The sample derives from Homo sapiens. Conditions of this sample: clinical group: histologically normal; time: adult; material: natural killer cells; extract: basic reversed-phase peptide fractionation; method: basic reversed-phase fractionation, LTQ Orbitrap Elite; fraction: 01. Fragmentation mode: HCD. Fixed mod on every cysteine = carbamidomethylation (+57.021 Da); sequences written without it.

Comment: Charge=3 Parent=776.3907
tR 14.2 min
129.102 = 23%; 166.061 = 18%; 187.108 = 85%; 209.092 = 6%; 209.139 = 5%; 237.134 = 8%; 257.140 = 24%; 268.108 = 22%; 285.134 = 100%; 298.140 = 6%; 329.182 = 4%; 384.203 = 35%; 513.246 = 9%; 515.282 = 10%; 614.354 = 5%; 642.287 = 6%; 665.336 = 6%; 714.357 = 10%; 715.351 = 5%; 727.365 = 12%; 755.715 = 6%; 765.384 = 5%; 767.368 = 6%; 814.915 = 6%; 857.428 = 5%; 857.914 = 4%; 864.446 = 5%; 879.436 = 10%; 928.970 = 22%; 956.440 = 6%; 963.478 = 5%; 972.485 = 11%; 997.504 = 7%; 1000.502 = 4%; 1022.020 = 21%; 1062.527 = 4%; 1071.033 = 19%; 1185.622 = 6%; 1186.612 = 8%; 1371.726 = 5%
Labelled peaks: 187.108 y2; 515.282 y5; 614.354 y6; 1186.612 y12; 1371.726 y14; 972.485 y19 2+; 1022.020 y20 2+; 727.365 y21 3+; 285.134 b2; 384.203 b3; 513.246 b4; 642.287 b5; 956.440 b8; 1071.033 b20 2+; 298.140 y3-H2O; 963.478 y19-H2O 2+; 997.504 b19-H2O 2+; 1062.527 b20-NH3 2+; 257.140 a2; 209.139 HV-CO internal; 237.134 HV internal; 329.182 KAE internal
Top hit: FHVEEEGKGKDASGNKVKAEPA (fairly high)
Mods: none | Chemical formula: C100H159N29O35 | Theoretical neutral mass: 2326.1553 Da | Precursor mass error: -2.2 ppm | Share of listed intensity explained: 70% | Species: Homo sapiens | Order taken from the database: E6-K8, G9-K10, D11-K16, K18-E20, P21-A22